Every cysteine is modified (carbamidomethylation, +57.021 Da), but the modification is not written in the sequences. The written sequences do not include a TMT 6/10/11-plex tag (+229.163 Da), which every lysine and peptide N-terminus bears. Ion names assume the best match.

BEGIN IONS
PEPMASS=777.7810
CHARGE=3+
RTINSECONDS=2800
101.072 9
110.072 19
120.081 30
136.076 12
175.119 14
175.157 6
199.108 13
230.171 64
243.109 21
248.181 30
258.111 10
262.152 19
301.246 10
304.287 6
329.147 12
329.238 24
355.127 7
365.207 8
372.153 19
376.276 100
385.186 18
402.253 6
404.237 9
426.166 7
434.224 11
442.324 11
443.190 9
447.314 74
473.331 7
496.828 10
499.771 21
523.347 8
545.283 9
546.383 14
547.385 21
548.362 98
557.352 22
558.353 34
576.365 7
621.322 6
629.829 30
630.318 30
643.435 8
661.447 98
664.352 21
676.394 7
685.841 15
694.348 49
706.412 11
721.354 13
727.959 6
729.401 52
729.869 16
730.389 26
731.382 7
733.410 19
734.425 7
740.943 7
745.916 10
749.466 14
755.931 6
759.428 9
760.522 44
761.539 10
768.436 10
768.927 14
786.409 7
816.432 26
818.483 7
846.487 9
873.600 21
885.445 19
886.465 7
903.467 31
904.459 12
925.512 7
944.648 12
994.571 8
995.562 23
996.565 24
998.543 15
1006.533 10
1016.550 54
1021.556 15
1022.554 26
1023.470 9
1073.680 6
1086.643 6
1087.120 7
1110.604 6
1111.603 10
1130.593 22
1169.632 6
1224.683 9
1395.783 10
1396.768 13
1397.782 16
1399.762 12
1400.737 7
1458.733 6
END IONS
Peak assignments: Imm-Q = 101.072 | intact tag = 230.171 | QEA internal = 329.147 | NQE internal = 372.153 | y1 = 376.276 | b2 = 404.237 | NQEA internal = 443.190 | y2 = 447.314 | y3 = 548.362 | y4-H2O = 643.435 | y4 = 661.447 | b5 = 729.401 | y5 = 760.522 | b6 = 816.432 | y6 = 873.600 | b7 = 903.467 | b8-H2O = 998.543 | b8 = 1016.550 | y8 = 1073.680 | b9 = 1130.593 | b12 = 1458.733
Call: SSPEVSSINQEALVLTAK - 99%
Modifications: only the fixed ones | Formula: C96[13C]8H177N23[15N]2O34 | Explained intensity: 42% | Bond coverage: 13 of 17

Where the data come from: The sample derives from Rattus norvegicus. Sample details: material: adenohypophysis; multiplexed conditions: negative control and GnRH (gonadorelin) treated. The digesting enzyme was trypsin. Instrument: Q Exactive HF, HCD.